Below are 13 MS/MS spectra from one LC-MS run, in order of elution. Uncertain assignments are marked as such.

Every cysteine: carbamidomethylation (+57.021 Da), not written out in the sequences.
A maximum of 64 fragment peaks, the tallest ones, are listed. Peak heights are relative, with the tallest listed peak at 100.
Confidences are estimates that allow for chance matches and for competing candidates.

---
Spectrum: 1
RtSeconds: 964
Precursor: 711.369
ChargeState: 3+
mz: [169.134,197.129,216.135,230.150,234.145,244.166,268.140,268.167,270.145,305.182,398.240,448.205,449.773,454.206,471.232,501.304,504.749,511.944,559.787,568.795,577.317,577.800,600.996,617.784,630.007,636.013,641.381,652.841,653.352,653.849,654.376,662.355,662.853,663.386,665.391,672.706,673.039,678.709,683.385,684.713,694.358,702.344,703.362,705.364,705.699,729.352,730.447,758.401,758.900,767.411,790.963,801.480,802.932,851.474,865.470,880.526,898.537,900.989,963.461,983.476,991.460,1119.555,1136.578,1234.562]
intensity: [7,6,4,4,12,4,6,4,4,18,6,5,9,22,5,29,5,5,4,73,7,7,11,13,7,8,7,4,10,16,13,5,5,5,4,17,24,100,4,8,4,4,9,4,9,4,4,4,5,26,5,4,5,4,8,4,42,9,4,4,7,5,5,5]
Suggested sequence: [Gln->pyro-Glu]-QRADSRES[Phospho]LKPATKPVASK
Match confidence: moderate
Competing matches: [Gln->pyro-Glu]-QRADS[Phospho]RESLKPATKPVASK, very weak
Annotated peaks under the best match:
234.145,y2
305.182,y3
501.304,y5
730.447,y7
801.480,y8
898.537,y9
449.773,y9^2
268.140,b2
454.206,b4
1234.562,b10
617.784,b10^2
216.135,y2-H2O
880.526,y9-H2O
790.963,y15-H3PO4^2
448.205,b8-H3PO4^2
504.749,b9-H3PO4^2
1136.578,b10-H3PO4
568.795,b10-H3PO4^2
652.841,b12-H3PO4^2
703.362,b13-H3PO4^2
767.411,b14-H3PO4^2
865.470,b16-H3PO4^2
900.989,b17-H3PO4^2
678.709,precursor-H3PO4^3
705.364,precursor-H2O^3
705.699,precursor-NH3^3
169.134,int. PV-CO
197.129,int. PV
230.150,int. TK
268.167,int. PVA
270.145,int. PAT
398.240,int. KPAT

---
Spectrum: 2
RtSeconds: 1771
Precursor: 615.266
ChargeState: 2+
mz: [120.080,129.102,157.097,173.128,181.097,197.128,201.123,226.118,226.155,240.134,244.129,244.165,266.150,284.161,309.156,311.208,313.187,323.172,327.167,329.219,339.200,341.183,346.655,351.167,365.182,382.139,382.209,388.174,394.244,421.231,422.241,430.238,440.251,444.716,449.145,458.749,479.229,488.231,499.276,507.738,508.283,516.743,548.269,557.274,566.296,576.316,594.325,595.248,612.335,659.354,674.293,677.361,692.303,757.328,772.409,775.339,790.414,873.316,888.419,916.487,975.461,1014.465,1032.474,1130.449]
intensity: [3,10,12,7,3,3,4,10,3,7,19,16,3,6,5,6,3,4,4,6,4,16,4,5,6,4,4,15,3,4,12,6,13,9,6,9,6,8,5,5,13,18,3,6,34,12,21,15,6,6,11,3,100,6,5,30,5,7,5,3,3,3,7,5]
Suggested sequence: VGSLT[Phospho]PPSS[Phospho]PK
Match confidence: strong
Competing matches: VGSLT[Phospho]PPS[Phospho]SPK, very weak
PTMs: phosphorylation on T5 and phosphorylation on S9
Intensity explained: 61%
Backbone bonds with an ion: 7 of 10
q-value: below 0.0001
Annotated peaks under the best match:
244.165,y2
595.248,y5
692.303,y6
346.655,y6^2
873.316,y7
1130.449,y10
157.097,b2
244.129,b3
226.155,y2-H2O
313.187,y3-H3PO4
594.325,y6-H3PO4
674.293,y6-H2O
775.339,y7-H3PO4
388.174,y7-H3PO4^2
888.419,y8-H3PO4
444.716,y8-H3PO4^2
975.461,y9-H3PO4
488.231,y9-H3PO4^2
1032.474,y10-H3PO4
516.743,y10-H3PO4^2
226.118,b3-H2O
339.200,b4-H2O
440.251,b5-H3PO4
129.102,a2
173.128,int. SL-CO
201.123,int. SL
382.139,int. SLT[Phospho]
449.145,int. PPSS[Phospho]

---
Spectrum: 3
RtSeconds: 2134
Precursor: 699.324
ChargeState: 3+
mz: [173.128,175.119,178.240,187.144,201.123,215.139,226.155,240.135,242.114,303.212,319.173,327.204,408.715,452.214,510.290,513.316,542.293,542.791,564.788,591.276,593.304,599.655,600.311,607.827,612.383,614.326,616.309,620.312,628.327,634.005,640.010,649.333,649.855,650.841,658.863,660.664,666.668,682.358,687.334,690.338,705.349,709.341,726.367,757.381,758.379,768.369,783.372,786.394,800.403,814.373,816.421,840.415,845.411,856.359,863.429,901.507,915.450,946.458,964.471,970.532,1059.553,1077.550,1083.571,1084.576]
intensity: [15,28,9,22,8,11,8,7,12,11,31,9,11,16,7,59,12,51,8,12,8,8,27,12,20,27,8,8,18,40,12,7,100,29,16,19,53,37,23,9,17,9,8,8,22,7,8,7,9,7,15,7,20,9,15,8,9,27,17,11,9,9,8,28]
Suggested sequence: LSRSRTAS[Phospho]LTSAAS[Phospho]IDGSR
Match confidence: very weak
Competing matches: LSRS[Phospho]RTASLTSAAS[Phospho]IDGSR, very weak; LSRSRT[Phospho]ASLTSAAS[Phospho]IDGSR, very weak; LS[Phospho]RSRTASLTSAAS[Phospho]IDGSR, very weak
Annotated peaks under the best match:
175.119,y1
319.173,y3
856.359,y8
201.123,b2
616.309,y6-H3PO4
687.334,y7-H3PO4
758.379,y8-H3PO4
845.411,y9-H3PO4
946.458,y10-H3PO4
1059.553,y11-H3PO4
726.367,b14-H3PO4^2
840.415,b16-H3PO4^2
173.128,a2
666.668,precursor-H3PO4^3

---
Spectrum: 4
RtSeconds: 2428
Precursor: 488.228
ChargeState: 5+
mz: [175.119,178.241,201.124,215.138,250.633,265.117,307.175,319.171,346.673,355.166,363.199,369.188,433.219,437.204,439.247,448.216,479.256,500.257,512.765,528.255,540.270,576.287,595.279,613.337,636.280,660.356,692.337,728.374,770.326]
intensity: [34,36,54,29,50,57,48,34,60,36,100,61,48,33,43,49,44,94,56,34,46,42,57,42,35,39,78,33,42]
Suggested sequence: YEDIKS[Phospho]KEEQELHDIHSTR
Match confidence: moderate
Competing matches: Y[Phospho]EDIKSKEEQELHDIHSTR, very weak
Annotated peaks under the best match:
175.119,y1
363.199,y3
500.257,y4
250.633,y4^2
613.337,y5
307.175,y5^2
728.374,y6
433.219,y7^2
265.117,a2

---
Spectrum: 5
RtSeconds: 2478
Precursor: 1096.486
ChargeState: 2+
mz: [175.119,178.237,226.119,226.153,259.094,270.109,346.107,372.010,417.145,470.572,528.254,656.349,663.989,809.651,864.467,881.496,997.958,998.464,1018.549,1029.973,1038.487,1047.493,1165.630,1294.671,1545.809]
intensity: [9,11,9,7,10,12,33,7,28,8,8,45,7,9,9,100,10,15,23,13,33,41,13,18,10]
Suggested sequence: [Acetyl]-GDMANS[Phospho]SIEFHPKPQQQR
Match confidence: weak
Competing matches: [Acetyl]-GDMANSS[Phospho]IEFHPKPQQQR, weak
Annotated peaks under the best match:
175.119,y1
656.349,y5
881.496,y7
1018.549,y8
1165.630,y9
1294.671,y10
346.107,b3
417.145,b4
864.467,y7-NH3
1047.493,precursor-H3PO4^2
226.119,int. PQ

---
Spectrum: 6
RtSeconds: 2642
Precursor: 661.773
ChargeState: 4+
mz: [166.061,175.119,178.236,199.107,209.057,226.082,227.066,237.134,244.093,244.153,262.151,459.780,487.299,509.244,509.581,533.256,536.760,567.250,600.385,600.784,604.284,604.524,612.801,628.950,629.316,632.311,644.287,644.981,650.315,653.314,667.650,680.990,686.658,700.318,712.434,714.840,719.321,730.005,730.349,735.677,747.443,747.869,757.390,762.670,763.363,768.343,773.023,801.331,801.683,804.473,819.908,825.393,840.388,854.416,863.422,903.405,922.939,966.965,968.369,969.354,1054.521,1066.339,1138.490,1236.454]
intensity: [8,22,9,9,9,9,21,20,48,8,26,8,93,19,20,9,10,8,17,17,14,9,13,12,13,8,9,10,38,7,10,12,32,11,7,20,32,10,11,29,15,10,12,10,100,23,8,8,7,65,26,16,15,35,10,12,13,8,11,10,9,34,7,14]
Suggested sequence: DQFGS[Phospho]SHS[Phospho]LPEVQQHMREESR
Match confidence: weak
Competing matches: DQFGSS[Phospho]HS[Phospho]LPEVQQHMREESR, very weak; DQFGS[Phospho]S[Phospho]HSLPEVQQHMREESR, very weak
Annotated peaks under the best match:
175.119,y1
262.151,y2
600.784,y9^2
650.315,y10^2
714.840,y11^2
763.363,y12^2
509.244,y12^3
819.908,y13^2
903.405,y14^2
244.093,b2
854.416,y14-H3PO4^2
922.939,y15-H3PO4^2
226.082,b2-H2O
227.066,b2-NH3
509.581,y12^3 M+1

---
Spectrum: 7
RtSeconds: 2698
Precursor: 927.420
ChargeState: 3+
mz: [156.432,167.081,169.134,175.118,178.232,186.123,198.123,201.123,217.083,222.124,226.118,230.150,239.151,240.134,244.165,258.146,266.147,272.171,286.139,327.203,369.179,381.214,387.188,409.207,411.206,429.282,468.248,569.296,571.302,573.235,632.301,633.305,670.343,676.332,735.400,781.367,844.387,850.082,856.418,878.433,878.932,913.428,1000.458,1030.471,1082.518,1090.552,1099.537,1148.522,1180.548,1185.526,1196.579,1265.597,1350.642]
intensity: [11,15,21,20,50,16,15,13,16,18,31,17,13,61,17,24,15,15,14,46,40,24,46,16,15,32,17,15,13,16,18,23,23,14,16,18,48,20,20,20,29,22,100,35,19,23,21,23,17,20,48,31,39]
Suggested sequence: EKEPTKPLES[Phospho]PTS[Phospho]PVSNETTSSFK
Match confidence: moderate
Annotated peaks:
381.214,y3
468.248,y4
569.296,y5
670.343,y6
913.428,y8
1000.458,y9
1099.537,y10
1196.579,y11
258.146,b2
387.188,b3
781.367,y7-H2O
1082.518,y10-NH3
1265.597,y12-H3PO4
633.305,y12-H3PO4^2
240.134,b2-H2O
369.179,b3-H2O
230.150,a2
327.203,int. PTK

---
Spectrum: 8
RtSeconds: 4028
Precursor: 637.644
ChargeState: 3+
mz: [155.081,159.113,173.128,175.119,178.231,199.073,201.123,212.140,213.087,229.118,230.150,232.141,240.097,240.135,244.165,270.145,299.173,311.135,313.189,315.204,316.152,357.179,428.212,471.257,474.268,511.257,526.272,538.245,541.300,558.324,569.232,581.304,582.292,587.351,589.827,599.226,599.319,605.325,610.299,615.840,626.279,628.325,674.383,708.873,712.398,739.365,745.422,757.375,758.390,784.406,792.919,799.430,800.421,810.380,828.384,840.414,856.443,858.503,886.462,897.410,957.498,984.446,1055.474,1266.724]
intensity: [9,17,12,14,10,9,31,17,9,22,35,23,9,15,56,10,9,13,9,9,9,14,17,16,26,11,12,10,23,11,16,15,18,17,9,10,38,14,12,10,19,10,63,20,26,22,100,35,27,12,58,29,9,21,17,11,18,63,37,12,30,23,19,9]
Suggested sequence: VEQALSEVASSLQS[Phospho]SAPK
Match confidence: moderate
Competing matches: VEQALSEVASSLQSS[Phospho]APK, very weak
Annotated peaks under the best match:
244.165,y2
315.204,y3
569.232,y5
810.380,y7
897.410,y8
984.446,y9
1055.474,y10
229.118,b2
357.179,b3
428.212,b4
541.300,b5
628.325,b6
757.375,b7
856.443,b8
471.257,y5-H3PO4
599.319,y6-H3PO4
712.398,y7-H3PO4
799.430,y8-H3PO4
886.462,y9-H3PO4
957.498,y10-H3PO4
792.919,y16-H3PO4^2
739.365,b7-H2O
201.123,a2
313.189,int. QAL
316.152,int. SEV

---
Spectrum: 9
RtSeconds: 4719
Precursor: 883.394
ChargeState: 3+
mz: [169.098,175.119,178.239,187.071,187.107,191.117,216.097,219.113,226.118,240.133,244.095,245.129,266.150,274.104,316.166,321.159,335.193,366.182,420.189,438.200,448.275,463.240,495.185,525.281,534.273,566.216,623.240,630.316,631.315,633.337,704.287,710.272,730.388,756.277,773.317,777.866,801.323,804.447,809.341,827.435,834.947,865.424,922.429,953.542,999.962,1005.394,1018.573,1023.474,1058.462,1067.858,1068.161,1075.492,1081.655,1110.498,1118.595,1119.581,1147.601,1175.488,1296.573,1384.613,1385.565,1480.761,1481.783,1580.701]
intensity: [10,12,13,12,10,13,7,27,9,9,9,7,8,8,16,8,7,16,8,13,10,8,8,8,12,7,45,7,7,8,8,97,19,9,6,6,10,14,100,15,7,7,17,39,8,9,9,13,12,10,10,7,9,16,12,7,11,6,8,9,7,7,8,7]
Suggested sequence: AFFPAPPSSS[Phospho]PVSGESTIVSGACCR
Match confidence: weak
Competing matches: AFFPAPPSSSPVS[Phospho]GESTIVSGACCR, very weak; AFFPAPPSS[Phospho]SPVSGESTIVSGACCR, very weak; AFFPAPPS[Phospho]SSPVSGESTIVSGACCR, very weak
Annotated peaks under the best match:
175.119,y1
495.185,y3
566.216,y4
623.240,y5
710.272,y6
809.341,y7
922.429,y8
1023.474,y9
1110.498,y10
1296.573,y12
219.113,b2
366.182,b3
463.240,b4
534.273,b5
631.315,b6
191.117,a2
169.098,int. PA
187.071,int. GE
187.107,int. VS
216.097,int. SGA
245.129,int. FP
266.150,int. PAP
274.104,int. SGE
316.166,int. FPA
Another precursor seems to contribute: VGEGFEETLGEAVISTK (2+), giving y3 335.193, y4 448.275, y8 804.447, y14 1480.761

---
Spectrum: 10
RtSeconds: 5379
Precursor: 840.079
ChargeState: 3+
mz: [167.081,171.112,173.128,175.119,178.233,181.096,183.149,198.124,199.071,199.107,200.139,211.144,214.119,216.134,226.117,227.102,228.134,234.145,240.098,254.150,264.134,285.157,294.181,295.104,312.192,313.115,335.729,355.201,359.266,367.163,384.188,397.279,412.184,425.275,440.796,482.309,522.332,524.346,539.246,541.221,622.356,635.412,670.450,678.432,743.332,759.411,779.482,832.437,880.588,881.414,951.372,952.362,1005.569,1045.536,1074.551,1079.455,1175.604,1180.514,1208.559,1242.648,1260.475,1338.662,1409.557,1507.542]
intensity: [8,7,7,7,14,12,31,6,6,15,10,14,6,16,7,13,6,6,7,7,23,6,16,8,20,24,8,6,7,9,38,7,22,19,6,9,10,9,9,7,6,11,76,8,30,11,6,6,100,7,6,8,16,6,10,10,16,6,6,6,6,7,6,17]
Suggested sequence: [Gln->pyro-Glu]-QSNVEDS[Phospho]PEKTCSIPIPTIIVK
Match confidence: strong
PTMs: cyclisation to pyroglutamate on the N-terminus and phosphorylation on S7
Intensity explained: 51%
Backbone bonds with an ion: 7 of 21
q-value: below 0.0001
Annotated peaks:
359.266,y3
670.450,y6
335.729,y6^2
880.588,y8
440.796,y8^2
199.071,b2
313.115,b3
412.184,b4
541.221,b5
295.104,b3-H2O
951.372,b9-H3PO4
1079.455,b10-H3PO4
1180.514,b11-H3PO4
1260.475,b11-H2O
1507.542,b13-H2O
384.188,a4
294.181,int. IPT-H2O
312.192,int. IPT
355.201,int. PEK
425.275,int. IPTI
522.332,int. PIPTI
524.346,int. PTIIV
635.412,int. PIPTII

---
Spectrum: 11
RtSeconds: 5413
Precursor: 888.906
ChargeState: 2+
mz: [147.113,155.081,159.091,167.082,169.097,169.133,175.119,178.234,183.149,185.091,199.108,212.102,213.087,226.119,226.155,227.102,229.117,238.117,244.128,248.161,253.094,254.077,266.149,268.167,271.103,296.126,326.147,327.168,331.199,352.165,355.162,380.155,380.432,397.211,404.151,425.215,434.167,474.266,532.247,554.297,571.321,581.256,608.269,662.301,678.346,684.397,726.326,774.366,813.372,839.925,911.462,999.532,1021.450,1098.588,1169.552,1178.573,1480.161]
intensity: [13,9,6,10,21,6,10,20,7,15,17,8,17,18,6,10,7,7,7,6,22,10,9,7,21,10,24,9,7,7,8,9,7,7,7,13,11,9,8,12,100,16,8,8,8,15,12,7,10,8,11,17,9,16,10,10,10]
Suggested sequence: NSS[Phospho]YFVEWIPNNVK
Match confidence: weak
Competing matches: NS[Phospho]SYFVEWIPNNVK, weak
Annotated peaks under the best match:
147.113,y1
474.266,y4
571.321,y5
684.397,y6
999.532,y8
1098.588,y9
554.297,y5-NH3
271.103,b3-H3PO4
434.167,b4-H3PO4
839.925,precursor-H3PO4^2
326.147,int. PNN
425.215,int. PNNV
159.091,imm(W)

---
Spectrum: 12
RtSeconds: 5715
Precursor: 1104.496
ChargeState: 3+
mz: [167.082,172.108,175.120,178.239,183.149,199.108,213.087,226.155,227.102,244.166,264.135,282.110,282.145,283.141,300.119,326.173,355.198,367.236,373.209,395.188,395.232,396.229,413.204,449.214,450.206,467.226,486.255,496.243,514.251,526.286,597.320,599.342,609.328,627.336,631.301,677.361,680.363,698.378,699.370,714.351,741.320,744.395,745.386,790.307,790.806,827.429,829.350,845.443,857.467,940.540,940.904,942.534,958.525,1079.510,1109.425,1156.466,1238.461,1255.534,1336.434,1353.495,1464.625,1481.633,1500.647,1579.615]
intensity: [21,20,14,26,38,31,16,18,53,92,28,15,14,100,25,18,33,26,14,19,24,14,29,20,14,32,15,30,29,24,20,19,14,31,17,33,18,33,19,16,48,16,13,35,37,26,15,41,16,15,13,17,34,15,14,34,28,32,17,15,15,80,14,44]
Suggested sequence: TPDSLIAFIPGQPSPIPEVS[Phospho]EES[Phospho]EEEEPK
Match confidence: strong
PTMs: phosphorylation on S20 and phosphorylation on S23
Intensity explained: 56%
Backbone bonds with an ion: 9 of 28
Annotated peaks:
244.166,y2
373.209,y3
631.301,y5
199.108,b2
514.251,b5
627.336,b6
698.378,b7
845.443,b8
958.525,b9
226.155,y2-H2O
355.198,y3-H2O
829.350,y7-H3PO4
1579.615,y13-H3PO4
790.307,y13-H3PO4^2
496.243,b5-H2O
609.328,b6-H2O
680.363,b7-H2O
827.429,b8-H2O
486.255,a5
599.342,a6
264.135,int. PSP-H2O
282.110,int. PDS-H2O
282.145,int. PSP
283.141,int. PGQ
300.119,int. PDS
326.173,int. PEV
395.232,int. PSPI
413.204,int. PDSL
467.226,int. PGQPS
526.286,int. PDSLI
597.320,int. PDSLIA
790.806,y13-H3PO4^2 M+1

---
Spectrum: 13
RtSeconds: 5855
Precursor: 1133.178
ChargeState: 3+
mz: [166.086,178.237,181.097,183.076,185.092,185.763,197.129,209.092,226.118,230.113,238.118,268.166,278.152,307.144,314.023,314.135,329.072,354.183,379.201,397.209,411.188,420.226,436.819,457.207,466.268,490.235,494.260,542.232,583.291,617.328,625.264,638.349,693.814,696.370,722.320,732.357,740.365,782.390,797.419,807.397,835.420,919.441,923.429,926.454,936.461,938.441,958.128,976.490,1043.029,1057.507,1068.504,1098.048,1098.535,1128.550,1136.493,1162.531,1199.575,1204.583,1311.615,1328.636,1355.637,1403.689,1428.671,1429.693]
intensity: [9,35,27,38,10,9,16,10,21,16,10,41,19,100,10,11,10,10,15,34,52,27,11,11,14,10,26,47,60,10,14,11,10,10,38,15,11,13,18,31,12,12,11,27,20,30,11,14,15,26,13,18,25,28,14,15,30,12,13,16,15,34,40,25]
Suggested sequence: [Acetyl]-SALT[Phospho]PPTDMPT[Phospho]PTTDKITQAAMETIYLCK
Match confidence: weak
Competing matches: [Acetyl]-SALT[Phospho]PPTDMPTPT[Phospho]TDKITQAAMETIYLCK, very weak; [Acetyl]-SALT[Phospho]PPTDMPTPTT[Phospho]DKITQAAMETIYLCK, very weak; [Acetyl]-S[Phospho]ALTPPTDMPT[Phospho]PTTDKITQAAMETIYLCK, very weak
Annotated peaks under the best match:
307.144,y2
420.226,y3
583.291,y4
696.370,y5
797.419,y6
926.454,y7
1057.507,y8
1128.550,y9
1199.575,y10
1428.671,y12
835.420,y14^2
183.076,b2-H2O
397.209,b4-H3PO4
494.260,b5-H3PO4
807.397,b8-H3PO4
938.441,b9-H3PO4
314.135,int. PTD
411.188,int. PPTD

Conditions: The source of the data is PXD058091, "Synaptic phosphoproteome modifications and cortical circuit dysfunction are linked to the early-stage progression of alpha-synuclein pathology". Biological source: Mus musculus. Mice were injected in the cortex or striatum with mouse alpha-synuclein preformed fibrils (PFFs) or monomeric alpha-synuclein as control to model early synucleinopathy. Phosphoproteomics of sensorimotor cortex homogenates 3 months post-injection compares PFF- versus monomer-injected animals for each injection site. Digestion of the proteins employed trypsin. How were the spectra acquired? On Orbitrap Fusion Lumos, using HCD.